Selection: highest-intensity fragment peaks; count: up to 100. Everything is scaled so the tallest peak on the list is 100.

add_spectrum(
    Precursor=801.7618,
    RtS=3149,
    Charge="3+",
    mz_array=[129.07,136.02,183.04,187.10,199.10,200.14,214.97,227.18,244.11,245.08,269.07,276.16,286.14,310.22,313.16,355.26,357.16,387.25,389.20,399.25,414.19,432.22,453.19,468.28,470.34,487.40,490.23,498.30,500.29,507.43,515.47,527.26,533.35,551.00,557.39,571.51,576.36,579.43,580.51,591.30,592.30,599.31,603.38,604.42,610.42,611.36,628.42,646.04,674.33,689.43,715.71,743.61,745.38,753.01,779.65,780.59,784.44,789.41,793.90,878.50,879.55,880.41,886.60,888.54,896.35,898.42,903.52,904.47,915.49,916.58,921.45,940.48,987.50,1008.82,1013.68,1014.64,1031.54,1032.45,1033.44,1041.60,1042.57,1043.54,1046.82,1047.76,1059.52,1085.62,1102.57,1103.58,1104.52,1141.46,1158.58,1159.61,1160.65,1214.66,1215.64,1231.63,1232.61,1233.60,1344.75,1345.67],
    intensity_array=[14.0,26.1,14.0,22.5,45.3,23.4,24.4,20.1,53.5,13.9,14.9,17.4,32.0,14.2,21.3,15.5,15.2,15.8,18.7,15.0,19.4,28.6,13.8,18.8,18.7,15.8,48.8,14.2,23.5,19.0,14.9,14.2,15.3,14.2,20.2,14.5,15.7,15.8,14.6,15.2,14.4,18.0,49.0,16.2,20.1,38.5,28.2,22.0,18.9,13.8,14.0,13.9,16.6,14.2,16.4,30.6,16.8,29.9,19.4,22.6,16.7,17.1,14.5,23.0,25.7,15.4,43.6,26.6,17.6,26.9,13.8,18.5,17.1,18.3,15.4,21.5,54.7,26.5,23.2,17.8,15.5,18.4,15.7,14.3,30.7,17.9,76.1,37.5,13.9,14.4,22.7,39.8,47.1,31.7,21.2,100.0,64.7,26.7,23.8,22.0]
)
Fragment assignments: 1231.63: y(10) | 1102.57: y(9) | 1232.61: y(10) iso1 | 1031.54: y(8) | 603.38: y(5) | 490.23: y(4) | 903.52: y(7) | 611.36: b(6)-NH3 | 1103.58: y(9) iso1 | 1059.52: b(10) | 789.41: y(6) | 628.42: b(6) | 904.47: y(7) iso1 | 1032.45: y(8) iso1 | 136.02: Imm-Y | 1344.75: y(11) | 888.54: y(15)(2+) | 878.50: b(9)-H2O | 1345.67: y(11) iso1 | 313.16: b(3) | 414.19: b(4) | 389.20: y(3) | 276.16: y(2) | 604.42: y(5) iso1 | 527.26: b(5) | 183.04: b(2)-NH3
Top hit: QAITLTPGNYIEAQNWLTITR (prob. 0.99)
Modifications: none | Calculated monoisotopic mass: 2402.2594 Da | Error: +1.7 ppm | Matched intensity: 38% | Cleavages seen: 14 of 20 | Source protein: Photosystem I assembly protein Ycf3 (ycf3, P61843) | Protein positions: 145-165 | Species: Arabidopsis thaliana | Neutral mass: 2402.264 Da | Residues the ladder does not order: Q1-I3, P7-Y10, T20-R21

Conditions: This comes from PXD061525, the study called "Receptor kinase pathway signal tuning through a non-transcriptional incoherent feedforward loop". Sample from Arabidopsis thaliana. The sample: treatment: CLE45 peptide; material: roots; dose: 20 nM; time: 3 h treatment; extract: anti-GFP immunoprecipitate, gel lane 15-250 kDa. Proteolytic enzyme: trypsin. Instrument for these spectra: Orbitrap Fusion. Fragments were measured at unit resolution, so match them within 0.5 m/z.